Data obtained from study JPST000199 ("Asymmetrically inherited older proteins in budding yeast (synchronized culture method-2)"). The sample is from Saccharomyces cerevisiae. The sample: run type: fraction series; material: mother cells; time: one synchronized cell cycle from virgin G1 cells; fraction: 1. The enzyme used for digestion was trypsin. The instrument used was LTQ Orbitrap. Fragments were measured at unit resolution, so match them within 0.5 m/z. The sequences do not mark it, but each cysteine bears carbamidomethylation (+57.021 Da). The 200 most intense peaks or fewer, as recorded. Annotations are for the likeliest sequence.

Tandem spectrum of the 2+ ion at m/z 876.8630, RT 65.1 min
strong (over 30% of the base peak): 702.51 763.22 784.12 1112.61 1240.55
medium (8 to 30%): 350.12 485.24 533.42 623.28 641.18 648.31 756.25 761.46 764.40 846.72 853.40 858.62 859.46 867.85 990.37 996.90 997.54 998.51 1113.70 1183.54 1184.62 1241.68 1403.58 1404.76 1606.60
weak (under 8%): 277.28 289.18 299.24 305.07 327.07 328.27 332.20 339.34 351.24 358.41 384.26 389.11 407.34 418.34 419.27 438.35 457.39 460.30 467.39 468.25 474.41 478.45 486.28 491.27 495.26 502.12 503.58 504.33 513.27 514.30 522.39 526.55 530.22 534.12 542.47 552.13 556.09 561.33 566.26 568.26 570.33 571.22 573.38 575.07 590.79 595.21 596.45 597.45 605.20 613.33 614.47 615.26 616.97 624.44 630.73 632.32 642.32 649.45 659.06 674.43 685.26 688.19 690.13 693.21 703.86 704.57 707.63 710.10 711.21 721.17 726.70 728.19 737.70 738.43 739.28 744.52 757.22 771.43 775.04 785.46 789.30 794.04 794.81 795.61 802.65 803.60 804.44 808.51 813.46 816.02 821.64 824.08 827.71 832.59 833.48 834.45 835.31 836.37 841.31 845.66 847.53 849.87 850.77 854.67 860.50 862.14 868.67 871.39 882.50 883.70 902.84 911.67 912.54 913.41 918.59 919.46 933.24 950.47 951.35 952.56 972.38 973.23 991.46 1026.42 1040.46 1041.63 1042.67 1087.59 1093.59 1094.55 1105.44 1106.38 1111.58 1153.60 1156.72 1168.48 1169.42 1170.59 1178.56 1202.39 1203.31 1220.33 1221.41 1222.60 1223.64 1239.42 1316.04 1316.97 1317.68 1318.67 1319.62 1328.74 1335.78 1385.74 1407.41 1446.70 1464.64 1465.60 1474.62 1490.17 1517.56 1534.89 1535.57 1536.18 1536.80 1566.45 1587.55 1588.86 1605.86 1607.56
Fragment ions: 882.50 y8+; 997.54 y9+ +D; 1112.61 y10+ +D; 1183.54 y11+ +A; 1240.55 y12+ +G; 1403.58 y13+ +Y; 702.51 y13++; 784.12 y14++ +Y; 350.12 b3+ +GEY; 513.27 b4+ +Y; 570.33 b5+ +G; 641.18 b6+ +A; 756.25 b7+ +D; 1094.55 y10-H2O+; 1222.60 y12-H2O+; 495.26 b4-H2O+; 552.13 b5-H2O+; 623.28 b6-H2O+; 853.40 b8-H2O+; 485.24 a4+; 613.33 a6+; 867.85 precursor-H2O++; 351.24 b3+ 13C; 514.30 b4+ 13C; 571.22 b5+ 13C; 624.44 b6-H2O+ 13C; 642.32 b6+ 13C; 757.22 b7+ 13C; 998.51 y9+ 13C; 1113.70 y10+ 13C; 1184.62 y11+ 13C; 1223.64 y12-H2O+ 13C; 1241.68 y12+ 13C; 1404.76 y13+ 13C
Peptide call: GEYYGADDLDDDEAAK[Label:13C(6)]
Probability: 90%
Close rivals: none found
Chemical formula: C67[13C]6H103N17O33
Calculated monoisotopic mass: 1751.7105 Da
Bonds covered: 7 of 15
Protein's organism: Saccharomyces cerevisiae
Observed mass: 1751.711 Da
Order not fixed by the main ion series: G1-E2, L9-K16